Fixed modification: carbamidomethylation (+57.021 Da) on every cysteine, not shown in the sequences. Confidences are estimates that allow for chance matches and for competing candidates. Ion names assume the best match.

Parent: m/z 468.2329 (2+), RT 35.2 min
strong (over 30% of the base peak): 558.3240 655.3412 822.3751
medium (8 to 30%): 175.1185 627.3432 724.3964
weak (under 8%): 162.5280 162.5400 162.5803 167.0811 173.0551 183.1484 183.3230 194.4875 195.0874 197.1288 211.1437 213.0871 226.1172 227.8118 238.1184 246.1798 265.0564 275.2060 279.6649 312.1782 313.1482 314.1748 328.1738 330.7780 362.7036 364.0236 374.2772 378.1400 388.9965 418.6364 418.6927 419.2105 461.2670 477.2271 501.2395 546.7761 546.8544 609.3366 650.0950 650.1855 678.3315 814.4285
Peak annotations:
246.1798: y2 +VK
461.2670: y5 +AGS
558.3240: y6 +P
279.6649: y6++
822.3751: y8 +PS[Phospho]
211.1437: b2 +LP
378.1400: b3 +S[Phospho]
627.3432: y7-H3PO4
314.1748: y7-H3PO4++
724.3964: y8-H3PO4
362.7036: y8-H3PO4++
183.1484: a2
226.1172: internal-PAG
265.0564: internal-PS[Phospho]
313.1482: internal-PAGS
Best match: LPS[Phospho]PAGSVK
Match probability: 0.98
Not ruled out: -
Modifications: phosphorylation on S3
Elemental formula: C38H67N10O15P
Theoretical neutral mass: 934.4525 Da
Precursor mass error: -1.3 ppm
Bonds covered: 5 of 8
Residues whose order the peaks leave open: A5-S7, V8-K9

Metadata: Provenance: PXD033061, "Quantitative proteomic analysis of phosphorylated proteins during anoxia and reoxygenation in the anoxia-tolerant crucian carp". The sample originates from Carassius carassius. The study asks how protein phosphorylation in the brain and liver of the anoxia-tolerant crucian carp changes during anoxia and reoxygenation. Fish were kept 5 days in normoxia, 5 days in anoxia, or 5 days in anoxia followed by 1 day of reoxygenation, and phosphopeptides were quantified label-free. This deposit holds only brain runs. Enzyme: trypsin. Instrument of acquisition: Q Exactive.